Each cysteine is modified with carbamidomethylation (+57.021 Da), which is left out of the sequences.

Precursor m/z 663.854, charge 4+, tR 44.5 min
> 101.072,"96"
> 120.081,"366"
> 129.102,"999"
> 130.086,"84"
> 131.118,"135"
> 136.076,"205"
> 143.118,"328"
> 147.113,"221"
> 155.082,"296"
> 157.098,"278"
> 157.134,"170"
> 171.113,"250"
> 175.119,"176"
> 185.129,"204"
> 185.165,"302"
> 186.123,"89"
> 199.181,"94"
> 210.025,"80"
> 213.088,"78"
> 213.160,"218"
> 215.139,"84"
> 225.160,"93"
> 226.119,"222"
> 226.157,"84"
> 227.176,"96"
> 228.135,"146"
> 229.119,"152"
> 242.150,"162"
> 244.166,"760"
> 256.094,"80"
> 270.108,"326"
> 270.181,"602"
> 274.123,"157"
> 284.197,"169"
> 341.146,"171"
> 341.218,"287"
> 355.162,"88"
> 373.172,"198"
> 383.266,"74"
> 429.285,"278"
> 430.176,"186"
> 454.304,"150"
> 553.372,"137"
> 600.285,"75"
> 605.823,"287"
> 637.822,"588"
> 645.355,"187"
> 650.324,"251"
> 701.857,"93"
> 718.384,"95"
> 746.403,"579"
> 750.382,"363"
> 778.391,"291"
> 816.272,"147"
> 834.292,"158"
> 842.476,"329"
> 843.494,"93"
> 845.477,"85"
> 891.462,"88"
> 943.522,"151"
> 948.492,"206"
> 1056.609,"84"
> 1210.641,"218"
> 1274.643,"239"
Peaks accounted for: y1 = 147.11, y2 = 244.17, y4 = 429.29, y6 = 645.36, y7 = 746.40, y8 = 845.48, y12 = 1274.64, y12(2+) = 637.82, y14(2+) = 701.86, y15(2+) = 750.38, b2 = 157.10, b3 = 270.18, b4 = 383.27, b5 = 454.30, b6 = 553.37, y1-NH3 = 130.09, y2-H2O = 226.16, y12-CH4SO = 1210.64, y12-CH4SO(2+) = 605.82, y15-CH4SO(2+) = 718.38, a2 = 129.10, internal-AV-CO = 143.12, internal-PG = 155.08, internal-IA-CO = 157.13, internal-AV = 171.11, internal-IA = 185.13, internal-VL-CO = 185.17, internal-GK = 186.12, internal-LI-CO = 199.18, internal-DP = 213.09, internal-VL = 213.16, internal-PGA = 226.12, internal-LI = 227.18, internal-QV = 228.14, internal-LD = 229.12, internal-DPG = 270.11, internal-IAV = 284.20, internal-DPGA = 341.15, internal-DTGV = 373.17, internal-PGM(ox)Q = 430.18, imm. Q = 101.07
Hits:
  GVLIAVLDTGVDPGAPGM(ox)QVTTDGKPK 99%
Calculated mass: 2651.3840 Da | Source protein: Tripeptidyl-peptidase 2 (TPP2, P29144) | Residues: 37-63

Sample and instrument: Species: Homo sapiens. Recorded for this sample: material: ejaculated spermatozoa. Digestion: trypsin. Fragmentation was carried out by HCD.